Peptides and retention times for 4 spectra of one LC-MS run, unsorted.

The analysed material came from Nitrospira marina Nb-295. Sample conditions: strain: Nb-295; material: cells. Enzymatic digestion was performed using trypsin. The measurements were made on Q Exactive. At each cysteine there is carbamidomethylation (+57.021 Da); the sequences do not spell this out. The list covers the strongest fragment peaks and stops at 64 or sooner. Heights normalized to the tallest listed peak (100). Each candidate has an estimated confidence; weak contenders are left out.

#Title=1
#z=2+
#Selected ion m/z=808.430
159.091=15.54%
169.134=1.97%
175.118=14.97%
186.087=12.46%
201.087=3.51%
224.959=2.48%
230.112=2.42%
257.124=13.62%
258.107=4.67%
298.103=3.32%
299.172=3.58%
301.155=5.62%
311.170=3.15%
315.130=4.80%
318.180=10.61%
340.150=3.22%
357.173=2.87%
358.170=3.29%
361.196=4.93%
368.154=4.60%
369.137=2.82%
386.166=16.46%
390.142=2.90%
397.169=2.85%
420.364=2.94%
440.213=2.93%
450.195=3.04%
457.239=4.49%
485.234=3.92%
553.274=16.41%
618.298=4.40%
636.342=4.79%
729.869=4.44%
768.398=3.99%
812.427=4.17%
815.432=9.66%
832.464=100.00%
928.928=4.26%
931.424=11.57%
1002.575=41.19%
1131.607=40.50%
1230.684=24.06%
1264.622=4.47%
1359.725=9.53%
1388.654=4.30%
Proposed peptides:
#1 AGQEVEGIPVFNTVR | secure
Peak labels: 175.118 y1, 186.087 internal GQ, 230.112 internal QE-CO, 257.124 b3, 258.107 internal QE, 315.130 internal GQE, 357.173 internal QEV, 358.170 a4, 368.154 b4-H2O, 369.137 b4-NH3, 386.166 b4, 457.239 a5, 485.234 b5, 636.342 y5, 815.432 y7-NH3, 832.464 y7, 1002.575 y9, 1131.607 y10, 1230.684 y11, 1359.725 y12
Elution time: 84.9 minutes

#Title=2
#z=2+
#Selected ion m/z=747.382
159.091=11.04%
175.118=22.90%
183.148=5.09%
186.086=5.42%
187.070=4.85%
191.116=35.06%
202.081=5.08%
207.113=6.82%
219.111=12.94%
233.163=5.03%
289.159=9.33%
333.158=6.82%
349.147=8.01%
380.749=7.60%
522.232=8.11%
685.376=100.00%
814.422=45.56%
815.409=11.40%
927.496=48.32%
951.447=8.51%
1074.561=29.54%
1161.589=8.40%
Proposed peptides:
#1 FANSFLEPIWNR | secure
Peak labels: 159.091 imm(W), 175.118 y1, 186.086 internal AN, 191.116 a2, 202.081 internal NS, 219.111 b2, 289.159 y2, 333.158 b3, 349.147 internal NSF, 685.376 y5, 814.422 y6, 927.496 y7, 1074.561 y8, 1161.589 y9
Elution time: 106.2 minutes

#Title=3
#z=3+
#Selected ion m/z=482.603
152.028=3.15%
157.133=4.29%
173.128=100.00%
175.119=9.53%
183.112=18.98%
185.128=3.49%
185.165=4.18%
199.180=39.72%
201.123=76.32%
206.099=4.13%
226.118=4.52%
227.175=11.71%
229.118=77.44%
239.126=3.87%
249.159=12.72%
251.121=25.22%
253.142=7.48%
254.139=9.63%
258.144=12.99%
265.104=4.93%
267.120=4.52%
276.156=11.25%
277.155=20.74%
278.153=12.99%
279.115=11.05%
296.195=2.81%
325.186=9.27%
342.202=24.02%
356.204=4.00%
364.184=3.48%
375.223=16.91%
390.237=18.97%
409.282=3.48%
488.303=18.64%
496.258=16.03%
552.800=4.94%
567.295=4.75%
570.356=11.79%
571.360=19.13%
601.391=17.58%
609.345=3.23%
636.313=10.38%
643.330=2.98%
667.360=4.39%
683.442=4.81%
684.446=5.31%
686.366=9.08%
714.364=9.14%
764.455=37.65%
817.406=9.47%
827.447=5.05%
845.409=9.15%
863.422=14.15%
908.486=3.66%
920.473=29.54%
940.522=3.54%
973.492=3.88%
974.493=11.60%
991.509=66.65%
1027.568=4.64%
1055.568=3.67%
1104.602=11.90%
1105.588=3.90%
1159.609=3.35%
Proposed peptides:
#1 IDLIAGARPNFMK | secure
Peak labels: 201.123 a2, 229.118 b2, 278.153 y2, 342.202 b3, 356.204 internal AGAR, 496.258 y9 2+, 552.800 y10 2+, 609.345 y11 2+, 636.313 y5, 920.473 y8, 974.493 y9-NH3, 991.509 y9, 1104.602 y10
Elution time: 79.1 minutes

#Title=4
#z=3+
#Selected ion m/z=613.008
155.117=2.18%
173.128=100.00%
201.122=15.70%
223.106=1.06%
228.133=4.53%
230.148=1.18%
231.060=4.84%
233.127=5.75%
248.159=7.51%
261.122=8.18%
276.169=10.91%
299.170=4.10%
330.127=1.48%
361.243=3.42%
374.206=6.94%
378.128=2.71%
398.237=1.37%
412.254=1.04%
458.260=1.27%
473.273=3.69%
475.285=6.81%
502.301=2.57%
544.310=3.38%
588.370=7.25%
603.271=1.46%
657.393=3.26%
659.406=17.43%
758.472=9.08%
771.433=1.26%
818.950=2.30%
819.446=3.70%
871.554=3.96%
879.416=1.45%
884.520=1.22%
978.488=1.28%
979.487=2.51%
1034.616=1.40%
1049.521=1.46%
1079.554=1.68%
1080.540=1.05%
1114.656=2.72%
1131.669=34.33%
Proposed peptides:
#1 TVDDFKPYLVALNLTK | secure
Peak labels: 173.128 a2, 201.122 b2, 228.133 internal LN, 230.148 y2-H2O, 231.060 internal DD, 233.127 internal PY-CO, 248.159 y2, 261.122 internal PY, 276.169 internal FK, 299.170 internal ALN, 330.127 internal VDD, 361.243 y3, 374.206 internal PYL, 378.128 internal DDF, 398.237 internal VALN, 412.254 internal ALNL, 458.260 y4-NH3, 473.273 internal PYLV, 475.285 y4, 502.301 internal KPYL, 544.310 internal PYLVA, 588.370 y5, 657.393 internal PYLVAL, 659.406 y6, 758.472 y7, 818.950 y14 2+, 819.446 y14 2+ 13C, 871.554 y8, 1034.616 y9, 1114.656 y10-NH3, 1131.669 y10
Elution time: 105.9 minutes